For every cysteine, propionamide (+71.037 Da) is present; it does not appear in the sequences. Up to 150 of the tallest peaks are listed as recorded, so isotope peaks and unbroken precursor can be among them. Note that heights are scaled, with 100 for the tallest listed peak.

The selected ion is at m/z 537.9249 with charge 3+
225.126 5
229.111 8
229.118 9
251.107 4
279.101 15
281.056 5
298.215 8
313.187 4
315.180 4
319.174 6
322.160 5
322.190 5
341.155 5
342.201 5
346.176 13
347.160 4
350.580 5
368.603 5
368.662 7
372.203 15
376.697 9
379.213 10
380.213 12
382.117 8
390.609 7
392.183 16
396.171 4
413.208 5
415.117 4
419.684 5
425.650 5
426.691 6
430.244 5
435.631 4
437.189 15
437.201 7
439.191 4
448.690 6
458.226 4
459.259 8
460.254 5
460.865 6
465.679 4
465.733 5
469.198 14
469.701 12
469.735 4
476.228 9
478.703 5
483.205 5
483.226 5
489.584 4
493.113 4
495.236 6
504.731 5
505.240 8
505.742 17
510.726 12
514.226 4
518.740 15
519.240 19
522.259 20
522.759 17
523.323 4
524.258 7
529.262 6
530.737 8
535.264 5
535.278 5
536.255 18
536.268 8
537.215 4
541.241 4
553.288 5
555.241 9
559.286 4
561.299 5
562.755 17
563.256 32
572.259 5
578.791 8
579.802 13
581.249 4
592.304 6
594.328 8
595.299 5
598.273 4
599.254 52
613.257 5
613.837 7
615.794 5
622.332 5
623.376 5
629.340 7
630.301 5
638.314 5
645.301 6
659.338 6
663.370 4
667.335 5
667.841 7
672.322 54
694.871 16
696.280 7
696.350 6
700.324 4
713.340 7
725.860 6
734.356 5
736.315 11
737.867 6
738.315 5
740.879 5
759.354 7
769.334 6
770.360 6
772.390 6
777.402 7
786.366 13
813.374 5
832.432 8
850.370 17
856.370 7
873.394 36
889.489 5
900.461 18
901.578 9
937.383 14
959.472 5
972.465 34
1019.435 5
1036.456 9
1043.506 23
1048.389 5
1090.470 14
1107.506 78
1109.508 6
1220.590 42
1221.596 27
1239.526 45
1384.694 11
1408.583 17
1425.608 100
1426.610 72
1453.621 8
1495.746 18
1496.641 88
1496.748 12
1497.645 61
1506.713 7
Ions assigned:
322.160	y2 +M(ox)R
599.254	y5 +YGG
736.315	y6 +H
368.662	y6 2+
850.370	y7 +N
937.383	y8 +S
469.198	y8 2+
1036.456	y9 +V
518.740	y9 2+
1107.506	y10 +A
1220.590	y11 +I
667.335	y12 2+ +L
279.101	b2 +YD
392.183	b3 +L
315.180	y3-CH4SO
535.264	y5-CH4SO
672.322	y6-CH4SO
786.366	y7-CH4SO
873.394	y8-CH4SO
437.201	y8-CH4SO 2+
972.465	y9-CH4SO
1019.435	y9-NH3
1043.506	y10-CH4SO
1090.470	y10-NH3
1384.694	y13-CH4SO
251.107	a2
342.201	int(DLI)
469.701	y8 2+ 13C
519.240	y9 2+ 13C
667.841	y12 2+ 13C
1221.596	y11 13C
Sequence: YDLIAVSNHYGGM(ox)R 99%
Molecular formula: C70H106N20O22S; Theoretical neutral mass: 1610.7511 Da; Precursor error: +1.1 ppm; Matched intensity: 33%; Bond coverage: 9 of 13; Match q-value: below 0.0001; From protein: Ubiquitin carboxyl-terminal hydrolase 11 (USP11, P51784); Residues: 872-885; Organism: Homo sapiens; Measured neutral mass: 1610.753 Da

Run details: organism=Homo sapiens. Sample conditions: material: cerebral cortex; clinical group: chronic traumatic encephalopathy; extract: sarkosyl-insoluble fraction. The protease used was trypsin. Mass spectrometer: timsTOF Pro.